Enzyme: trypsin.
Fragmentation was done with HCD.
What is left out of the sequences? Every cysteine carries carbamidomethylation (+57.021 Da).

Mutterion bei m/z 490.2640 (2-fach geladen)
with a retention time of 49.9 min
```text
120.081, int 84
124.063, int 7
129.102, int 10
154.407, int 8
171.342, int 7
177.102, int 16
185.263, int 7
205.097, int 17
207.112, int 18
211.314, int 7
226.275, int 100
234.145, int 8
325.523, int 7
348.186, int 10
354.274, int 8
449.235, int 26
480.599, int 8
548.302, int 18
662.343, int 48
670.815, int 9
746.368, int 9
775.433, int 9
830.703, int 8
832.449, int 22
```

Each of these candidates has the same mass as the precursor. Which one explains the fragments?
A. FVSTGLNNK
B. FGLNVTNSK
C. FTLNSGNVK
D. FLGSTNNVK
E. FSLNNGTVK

B, namely FGLNVTNSK. Matched fragment ions of the b and y series: 1 for A, 8 for B, 1 for C, 2 for D and 2 for E.

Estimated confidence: high, 99%
Interpreted peaks:
234.145: y2
348.186: y3
449.235: y4
548.302: y5
662.343: y6
775.433: y7
832.449: y8
205.097: b2
129.102: y1-H2O
177.102: a2
120.081: imm(F)